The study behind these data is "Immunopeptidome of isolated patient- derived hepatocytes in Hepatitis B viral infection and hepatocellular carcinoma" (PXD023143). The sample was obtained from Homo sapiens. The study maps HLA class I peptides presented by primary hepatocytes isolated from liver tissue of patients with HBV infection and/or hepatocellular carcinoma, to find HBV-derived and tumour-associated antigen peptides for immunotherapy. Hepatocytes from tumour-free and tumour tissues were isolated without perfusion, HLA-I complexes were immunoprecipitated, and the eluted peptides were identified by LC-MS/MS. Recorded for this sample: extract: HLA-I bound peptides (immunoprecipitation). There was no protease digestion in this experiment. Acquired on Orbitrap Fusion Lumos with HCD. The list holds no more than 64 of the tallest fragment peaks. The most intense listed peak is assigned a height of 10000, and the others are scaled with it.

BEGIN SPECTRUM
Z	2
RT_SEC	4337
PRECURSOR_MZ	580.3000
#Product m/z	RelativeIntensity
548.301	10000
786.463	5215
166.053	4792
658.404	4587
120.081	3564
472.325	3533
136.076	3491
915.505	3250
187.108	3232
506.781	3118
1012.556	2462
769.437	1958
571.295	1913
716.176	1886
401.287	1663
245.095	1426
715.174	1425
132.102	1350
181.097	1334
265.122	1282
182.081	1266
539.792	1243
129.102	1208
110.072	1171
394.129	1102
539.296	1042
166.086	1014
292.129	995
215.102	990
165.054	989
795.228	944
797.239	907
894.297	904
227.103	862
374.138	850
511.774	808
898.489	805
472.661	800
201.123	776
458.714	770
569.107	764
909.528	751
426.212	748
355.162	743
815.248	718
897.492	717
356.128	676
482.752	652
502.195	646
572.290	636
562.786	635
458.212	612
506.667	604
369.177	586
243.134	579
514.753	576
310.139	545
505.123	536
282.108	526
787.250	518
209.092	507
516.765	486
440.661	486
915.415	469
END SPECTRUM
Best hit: M[Oxidation]PEQWARLL (confidence 99%)
Modified residues: oxidation on M1
Elemental formula: C52H82N14O14S
Share of listed intensity explained: 51%
Precursor neutral mass: 1158.585 Da
Order not shown by the fragments: none
Peak annotations: [(132.102, "y1"), (401.287, "y3"), (472.325, "y4"), (658.404, "y5"), (786.463, "y6"), (915.505, "y7"), (1012.556, "y8"), (506.781, "y8^2"), (245.095, "b2"), (374.138, "b3"), (502.195, "b4"), (915.415, "b7"), (458.212, "b7^2"), (514.753, "b8^2"), (769.437, "y6-17"), (897.492, "y7-18"), (181.097, "b2-64"), (310.139, "b3-64"), (356.128, "b3-18"), (548.301, "precursor-64^2"), (571.295, "precursor-18^2"), (355.162, "internal-PEQ"), (898.489, "y7-18+i")]